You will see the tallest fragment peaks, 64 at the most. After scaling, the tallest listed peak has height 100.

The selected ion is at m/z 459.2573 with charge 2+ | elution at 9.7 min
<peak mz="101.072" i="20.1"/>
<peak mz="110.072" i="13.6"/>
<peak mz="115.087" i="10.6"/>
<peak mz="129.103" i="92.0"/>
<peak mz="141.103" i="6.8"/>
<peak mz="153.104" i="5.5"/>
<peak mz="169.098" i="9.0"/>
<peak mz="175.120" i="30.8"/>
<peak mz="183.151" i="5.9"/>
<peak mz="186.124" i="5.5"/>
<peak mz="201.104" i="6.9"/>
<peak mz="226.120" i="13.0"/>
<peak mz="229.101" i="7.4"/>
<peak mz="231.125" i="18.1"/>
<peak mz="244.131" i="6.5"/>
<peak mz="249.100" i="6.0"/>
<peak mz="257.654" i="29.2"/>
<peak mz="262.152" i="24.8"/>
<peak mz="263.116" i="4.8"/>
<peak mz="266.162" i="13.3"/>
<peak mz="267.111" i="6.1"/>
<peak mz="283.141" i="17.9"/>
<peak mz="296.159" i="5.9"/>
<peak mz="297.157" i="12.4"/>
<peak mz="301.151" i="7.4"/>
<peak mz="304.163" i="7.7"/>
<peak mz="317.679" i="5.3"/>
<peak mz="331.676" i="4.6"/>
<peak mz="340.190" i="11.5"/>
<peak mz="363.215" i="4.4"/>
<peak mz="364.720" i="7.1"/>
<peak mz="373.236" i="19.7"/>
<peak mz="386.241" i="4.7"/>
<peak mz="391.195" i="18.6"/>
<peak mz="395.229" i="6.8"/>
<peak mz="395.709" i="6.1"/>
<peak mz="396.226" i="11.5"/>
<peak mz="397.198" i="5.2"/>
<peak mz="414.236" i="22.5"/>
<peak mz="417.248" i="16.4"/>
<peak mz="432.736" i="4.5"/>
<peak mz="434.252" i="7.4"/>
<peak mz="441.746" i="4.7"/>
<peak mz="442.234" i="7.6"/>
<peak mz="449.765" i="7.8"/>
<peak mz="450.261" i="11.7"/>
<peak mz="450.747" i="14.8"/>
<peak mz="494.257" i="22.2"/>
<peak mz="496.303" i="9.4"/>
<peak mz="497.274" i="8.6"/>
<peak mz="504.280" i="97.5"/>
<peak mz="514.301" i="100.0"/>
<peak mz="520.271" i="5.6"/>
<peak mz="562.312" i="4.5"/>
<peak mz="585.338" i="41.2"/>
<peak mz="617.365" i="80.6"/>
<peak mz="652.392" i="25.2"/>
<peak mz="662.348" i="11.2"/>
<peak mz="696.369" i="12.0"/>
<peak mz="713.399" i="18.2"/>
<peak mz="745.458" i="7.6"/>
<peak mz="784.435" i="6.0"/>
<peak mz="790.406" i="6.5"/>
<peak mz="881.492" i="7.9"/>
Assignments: 504.280 is y4, 617.365 is y5, 175.120 is y1, 262.152 is y2, 414.236 is b4, 373.236 is y6^2+, 391.195 is y3, 283.141 is b3-H2O, 450.747 is precursor-NH3^2+, 396.226 is b4-H2O, 745.458 is y6, 301.151 is b3, 364.720 is y6-NH3^2+, 244.131 is y4-NH3^2+, 386.241 is a4
Candidate sequences:
* GDKILESR - 99%
Formula: C38H68N12O14 | Share of listed intensity explained: 35% | Backbone bonds with an ion: 6 of 7 | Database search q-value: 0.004

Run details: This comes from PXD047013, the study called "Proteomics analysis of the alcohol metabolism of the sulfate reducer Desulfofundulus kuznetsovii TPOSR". The sample derives from Desulfofundulus sp. TPOSR. Sample conditions: strain: TPOSR (DSM 110707); genome: GCF_011393055.1; material: cells; treatment: methanol (20 mM) as electron donor; time: mid-exponential phase. Protein cleavage by trypsin. Which instrument and fragmentation? Orbitrap Exploris 480 and HCD.